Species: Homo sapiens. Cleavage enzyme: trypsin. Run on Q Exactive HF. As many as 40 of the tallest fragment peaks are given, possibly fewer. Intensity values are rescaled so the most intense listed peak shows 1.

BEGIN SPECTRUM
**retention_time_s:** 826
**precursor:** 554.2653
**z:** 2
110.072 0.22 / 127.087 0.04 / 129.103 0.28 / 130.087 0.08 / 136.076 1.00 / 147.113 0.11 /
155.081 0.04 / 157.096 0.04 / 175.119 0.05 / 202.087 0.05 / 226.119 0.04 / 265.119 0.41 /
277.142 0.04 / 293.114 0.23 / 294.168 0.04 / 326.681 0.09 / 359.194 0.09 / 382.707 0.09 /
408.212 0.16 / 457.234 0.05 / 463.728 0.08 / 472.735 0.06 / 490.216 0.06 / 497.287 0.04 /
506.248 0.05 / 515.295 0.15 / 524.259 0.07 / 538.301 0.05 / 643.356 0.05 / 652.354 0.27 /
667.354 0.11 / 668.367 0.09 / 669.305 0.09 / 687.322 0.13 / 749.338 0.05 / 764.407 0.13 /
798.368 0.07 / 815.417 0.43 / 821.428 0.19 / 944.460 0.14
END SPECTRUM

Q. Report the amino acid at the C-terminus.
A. K, lysine.

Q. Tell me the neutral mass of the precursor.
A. A neutral mass of 1106.516 Da follows from (m/z − 1.00728) × 2.

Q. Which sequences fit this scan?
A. YEYHRPDK
Reliability: 99%

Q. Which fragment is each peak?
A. 136.08 immonium Y, 815.42 y6, 265.12 a2, 129.10 y1-18, 652.35 y5, 293.11 b2, 110.07 immonium H, 408.21 y6^2, 515.30 y4, 944.46 y7, 147.11 y1, 359.19 y3, 326.68 y5^2, 463.73 y7-18^2, 130.09 y1-17, 472.74 y7^2, 457.23 int YHR, 506.25 int HRPD, 749.34 b5, 497.29 y4-18, 294.17 int HR

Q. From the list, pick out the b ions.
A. b2 and b5.

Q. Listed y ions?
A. y1, y3, y4, y5, y6 and y7.

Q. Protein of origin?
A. Complement C5 (C5, P01031), residues 1496 to 1503.